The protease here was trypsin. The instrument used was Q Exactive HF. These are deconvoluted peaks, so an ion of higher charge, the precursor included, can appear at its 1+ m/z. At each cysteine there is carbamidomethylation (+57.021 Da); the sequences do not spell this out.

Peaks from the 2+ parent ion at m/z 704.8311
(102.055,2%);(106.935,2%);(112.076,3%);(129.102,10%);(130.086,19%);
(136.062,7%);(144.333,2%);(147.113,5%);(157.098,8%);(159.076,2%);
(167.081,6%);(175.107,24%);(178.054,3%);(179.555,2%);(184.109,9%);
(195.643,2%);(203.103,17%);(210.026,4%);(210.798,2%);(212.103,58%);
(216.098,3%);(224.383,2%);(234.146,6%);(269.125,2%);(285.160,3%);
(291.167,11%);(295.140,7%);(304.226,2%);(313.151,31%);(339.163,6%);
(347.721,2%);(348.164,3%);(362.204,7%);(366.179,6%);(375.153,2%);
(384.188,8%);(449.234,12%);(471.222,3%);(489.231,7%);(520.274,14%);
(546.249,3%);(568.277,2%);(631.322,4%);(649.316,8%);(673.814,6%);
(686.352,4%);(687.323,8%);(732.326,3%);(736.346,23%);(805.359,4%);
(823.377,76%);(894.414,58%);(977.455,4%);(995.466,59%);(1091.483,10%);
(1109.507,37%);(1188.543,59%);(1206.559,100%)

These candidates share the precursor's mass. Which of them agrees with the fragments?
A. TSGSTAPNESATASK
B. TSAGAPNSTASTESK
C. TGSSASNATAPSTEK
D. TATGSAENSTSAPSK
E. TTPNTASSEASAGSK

Best fit: E
Matched b and y ions by option: 2 for A, 2 for B, 2 for C, 4 for D and 14 for E.

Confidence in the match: 99%
Fragment assignments:
1206.559 y13
823.377 y9
1188.543 y13-H2O
995.466 y11
212.103 int PN
894.414 y10
1109.507 y12
313.151 int TPN
175.107 a2
736.346 y8
130.086 y1-NH3
203.103 b2
520.274 y6
449.234 y5
291.167 y3
129.102 y1-H2O
184.109 int PN-CO
384.188 int PNTA
649.316 y7
295.140 int TPN-H2O
362.204 y4
489.231 y11-H2O^2
234.146 y2
147.113 y1
977.455 y11-H2O
216.098 int NT
546.249 y12-H2O^2
471.222 int PNTAS
159.076 int AS
568.277 b6-H2O
375.153 int ASSE
102.055 E immonium